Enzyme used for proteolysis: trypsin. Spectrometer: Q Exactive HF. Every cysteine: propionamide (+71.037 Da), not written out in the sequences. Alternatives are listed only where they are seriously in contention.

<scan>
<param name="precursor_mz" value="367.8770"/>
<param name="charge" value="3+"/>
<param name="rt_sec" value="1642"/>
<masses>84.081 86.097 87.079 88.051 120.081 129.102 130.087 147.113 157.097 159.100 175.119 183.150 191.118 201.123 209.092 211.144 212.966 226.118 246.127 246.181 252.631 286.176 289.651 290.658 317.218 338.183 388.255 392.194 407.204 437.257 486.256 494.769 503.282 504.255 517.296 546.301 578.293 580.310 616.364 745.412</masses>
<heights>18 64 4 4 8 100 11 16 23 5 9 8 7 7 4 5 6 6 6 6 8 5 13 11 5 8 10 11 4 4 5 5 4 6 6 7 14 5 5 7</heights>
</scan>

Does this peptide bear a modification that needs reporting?
No, there is none to report.

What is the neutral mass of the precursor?
It comes to 1100.609 Da, via (m/z − 1.00728) × 3.

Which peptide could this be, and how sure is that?
LDKELDAAVK (almost certain, 99%)

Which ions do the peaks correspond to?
{"84.08": "immonium K-NH3", "86.10": "immonium L/I", "129.10": "y1-H2O", "130.09": "y1-NH3", "147.11": "y1", "201.12": "a2", "246.18": "y2", "317.22": "y3", "388.26": "y4", "437.26": "y8^2", "486.26": "b4", "494.77": "y9^2", "503.28": "y5", "616.36": "y6", "745.41": "y7"}

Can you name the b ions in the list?
b4.

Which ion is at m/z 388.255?
m/z 388.255 corresponds to y4, i.e. the last 4 residues (AAVK), charge 1+.

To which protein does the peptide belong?
Tetratricopeptide repeat protein 38 (TTC38, A0A3Q1MH81), residues 85 to 94; number of other genes with the same peptide: 1.

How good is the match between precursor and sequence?
A theoretical m/z of 367.8765 puts the error at +1.3 ppm.